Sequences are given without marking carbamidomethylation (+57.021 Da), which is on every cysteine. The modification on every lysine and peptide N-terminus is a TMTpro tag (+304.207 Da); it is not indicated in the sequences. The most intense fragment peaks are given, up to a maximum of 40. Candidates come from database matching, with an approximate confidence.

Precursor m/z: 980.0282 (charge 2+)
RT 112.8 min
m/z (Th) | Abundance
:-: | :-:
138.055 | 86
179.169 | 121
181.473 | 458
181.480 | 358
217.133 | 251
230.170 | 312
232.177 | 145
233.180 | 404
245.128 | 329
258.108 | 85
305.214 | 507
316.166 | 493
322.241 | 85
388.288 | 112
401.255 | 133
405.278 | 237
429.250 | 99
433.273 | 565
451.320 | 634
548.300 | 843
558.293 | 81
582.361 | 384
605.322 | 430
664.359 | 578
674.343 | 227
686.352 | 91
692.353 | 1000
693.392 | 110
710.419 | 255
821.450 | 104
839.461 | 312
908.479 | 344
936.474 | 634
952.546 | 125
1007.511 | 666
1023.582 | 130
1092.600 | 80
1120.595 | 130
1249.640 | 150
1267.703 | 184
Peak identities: b4 = 692.35, b2 = 548.30, b7 = 1007.51, y1 = 451.32, b6 = 936.47, a4 = 664.36, b1 = 433.27, intact tag = 305.21, PFA internal = 316.17, b3 = 605.32, y2 = 582.36, a6 = 908.48, PF internal = 245.13, y4 = 839.46, y3 = 710.42, PF-CO internal = 217.13, a1 = 405.28, b4-H2O = 674.34, y8 = 1267.70, b9 = 1249.64, b8 = 1120.60, y6 = 1023.58, y5 = 952.55, y3-NH3 = 693.39, y4-H2O = 821.45, PFAI internal = 429.25, PFAIEQ internal = 686.35, EQ internal = 258.11, PFAIE internal = 558.29, a8 = 1092.60
Possible sequences:
1. QDGSPFAIEQMK, probability 99%
Mods: only the fixed ones
Monoisotopic mass: 1958.0428 Da
Species: Mus musculus
Observed mass: 1958.042 Da

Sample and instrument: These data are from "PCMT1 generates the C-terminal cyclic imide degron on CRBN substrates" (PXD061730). The study covers Homo sapiens and Mus musculus. The proteins had been digested by trypsin. The mass spectrometer used was Orbitrap Eclipse, with HCD as the fragmentation method.